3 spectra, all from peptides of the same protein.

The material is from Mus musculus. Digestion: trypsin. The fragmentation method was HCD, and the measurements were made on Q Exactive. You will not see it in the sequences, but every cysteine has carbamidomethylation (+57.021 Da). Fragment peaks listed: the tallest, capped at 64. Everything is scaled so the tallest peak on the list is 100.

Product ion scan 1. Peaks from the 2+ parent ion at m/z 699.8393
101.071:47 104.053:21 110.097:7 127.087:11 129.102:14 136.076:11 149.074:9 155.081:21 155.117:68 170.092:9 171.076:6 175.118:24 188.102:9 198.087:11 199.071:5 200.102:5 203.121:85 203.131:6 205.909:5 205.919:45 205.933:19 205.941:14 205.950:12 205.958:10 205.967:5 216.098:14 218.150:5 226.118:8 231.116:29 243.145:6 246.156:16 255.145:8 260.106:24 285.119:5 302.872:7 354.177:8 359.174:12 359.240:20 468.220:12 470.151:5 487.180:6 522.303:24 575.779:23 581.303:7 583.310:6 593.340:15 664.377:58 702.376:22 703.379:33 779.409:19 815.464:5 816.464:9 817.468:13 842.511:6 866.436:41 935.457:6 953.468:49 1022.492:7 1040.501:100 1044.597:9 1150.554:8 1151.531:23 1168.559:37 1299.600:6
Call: VMQSSSDAAYLAR - 99%
Ion assignments:
101.071	imm(Q)
104.053	imm(M)
136.076	imm(Y)
175.118	y1
188.102	int(QS-CO)
198.087	int(QS-H2O)
203.121	a2
216.098	int(QS)
231.116	b2
246.156	y2
260.106	int(MQ)
359.174	b3
359.240	y3
522.303	y4
575.779	y11-H2O^2
593.340	y5
664.377	y6
779.409	y7
866.436	y8
935.457	y9-H2O
953.468	y9
1022.492	y10-H2O
1040.501	y10
1150.554	y11-H2O
1151.531	y11-NH3
1168.559	y11
1299.600	y12

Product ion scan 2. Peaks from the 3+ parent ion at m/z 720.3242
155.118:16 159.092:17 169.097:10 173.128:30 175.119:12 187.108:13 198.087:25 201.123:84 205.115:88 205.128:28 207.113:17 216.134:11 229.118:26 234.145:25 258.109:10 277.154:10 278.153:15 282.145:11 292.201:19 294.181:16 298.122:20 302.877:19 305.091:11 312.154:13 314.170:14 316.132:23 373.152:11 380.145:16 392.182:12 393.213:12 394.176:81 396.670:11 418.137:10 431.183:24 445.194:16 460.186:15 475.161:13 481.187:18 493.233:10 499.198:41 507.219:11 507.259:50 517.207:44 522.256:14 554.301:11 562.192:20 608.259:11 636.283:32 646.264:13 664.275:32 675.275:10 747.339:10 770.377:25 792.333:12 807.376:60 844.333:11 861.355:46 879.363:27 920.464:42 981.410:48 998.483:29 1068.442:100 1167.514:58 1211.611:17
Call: (ac)-LCGSGFQSIVSGCQEICSK - 90%
Ion assignments:
169.097	int(VS-H2O)
173.128	int(SI-CO)
187.108	int(VS)
201.123	int(SI)
216.134	y2-H2O
234.145	y2
258.109	int(QE)
298.122	b2-H2O
305.091	int(CGS)
316.132	b2
373.152	b3
394.176	y3
418.137	int(CQE)
460.186	b4
475.161	int(GCQE)
499.198	b5-H2O
507.259	y4
517.207	b5
636.283	a6
646.264	b6-H2O
664.275	b6
747.339	y6-NH3
792.333	b7
861.355	b8-H2O
879.363	b8
981.410	y8
1068.442	y9
1167.514	y10

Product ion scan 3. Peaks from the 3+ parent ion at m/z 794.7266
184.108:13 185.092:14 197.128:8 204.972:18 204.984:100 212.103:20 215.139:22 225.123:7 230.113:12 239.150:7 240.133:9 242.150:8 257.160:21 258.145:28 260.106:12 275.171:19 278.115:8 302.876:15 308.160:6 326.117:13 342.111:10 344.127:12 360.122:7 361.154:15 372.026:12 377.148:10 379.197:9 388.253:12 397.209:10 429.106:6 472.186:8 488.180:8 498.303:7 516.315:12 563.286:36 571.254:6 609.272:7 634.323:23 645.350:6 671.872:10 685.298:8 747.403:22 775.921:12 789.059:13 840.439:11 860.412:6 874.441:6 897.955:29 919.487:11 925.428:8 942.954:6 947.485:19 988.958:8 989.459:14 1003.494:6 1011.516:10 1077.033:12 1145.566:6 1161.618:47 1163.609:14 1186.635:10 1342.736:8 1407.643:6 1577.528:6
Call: QTMQVDEHARPQ(deam)TTLEQLQK - 90%
Ion assignments:
212.103	b2-H2O
230.113	b2
257.160	y2-H2O
258.145	y2-NH3
275.171	y2
344.127	b3-NH3
361.154	b3
388.253	y3
472.186	b4-NH3
498.303	y4-H2O
516.315	y4
571.254	b5-NH3
645.350	y5
671.872	y11^2
685.298	b6-H2O
775.921	y13^2
789.059	precursor-NH3^3
840.439	y14^2
860.412	b15-H2O^2
897.955	y15^2
925.428	b16-NH3^2
947.485	y16^2
988.958	b17-H2O^2
989.459	b17-NH3^2
1011.516	y17^2
1077.033	y18^2
1186.635	y10
1342.736	y11

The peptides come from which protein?
3-ketoacyl-CoA thiolase, mitochondrial (Acaa2, Q8BWT1).

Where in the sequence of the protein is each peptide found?
VMQSSSDAAYLAR (59-71), LCGSGFQSIVSGCQEICSK (91-109), QTMQVDEHARPQTTLEQLQK (215-234).

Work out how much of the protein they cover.
Coverage 13% (52/397 residues).